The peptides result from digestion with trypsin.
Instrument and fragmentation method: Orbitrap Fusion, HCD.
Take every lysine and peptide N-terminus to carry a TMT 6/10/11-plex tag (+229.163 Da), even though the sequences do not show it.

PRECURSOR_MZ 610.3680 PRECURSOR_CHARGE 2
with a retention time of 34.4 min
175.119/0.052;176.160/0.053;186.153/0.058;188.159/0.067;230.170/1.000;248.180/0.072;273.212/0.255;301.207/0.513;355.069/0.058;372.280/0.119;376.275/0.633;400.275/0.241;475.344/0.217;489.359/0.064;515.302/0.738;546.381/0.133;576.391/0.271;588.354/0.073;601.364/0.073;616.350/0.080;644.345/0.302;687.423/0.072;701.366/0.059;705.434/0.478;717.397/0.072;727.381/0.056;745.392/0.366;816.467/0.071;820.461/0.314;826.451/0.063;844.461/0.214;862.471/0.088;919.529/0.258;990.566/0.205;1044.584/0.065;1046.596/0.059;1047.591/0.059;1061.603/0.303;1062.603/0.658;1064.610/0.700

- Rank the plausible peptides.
  AVDETVK (confidence 99%)

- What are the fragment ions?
  230.170,cleaved tag
273.212,a1
301.207,b1
372.280,a2
376.275,y1
400.275,b2
475.344,y2
515.302,b3
576.391,y3
601.364,precursor-H2O²⁺
616.350,a4
644.345,b4
687.423,y4-H2O
705.434,y4
717.397,a5
727.381,b5-H2O
745.392,b5
816.467,a6
820.461,y5
826.451,b6-H2O
844.461,b6
919.529,y6

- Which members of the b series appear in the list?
  b1, b2, b3, b4, b5 and b6.

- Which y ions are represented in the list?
  y1, y2, y3, y4, y5 and y6.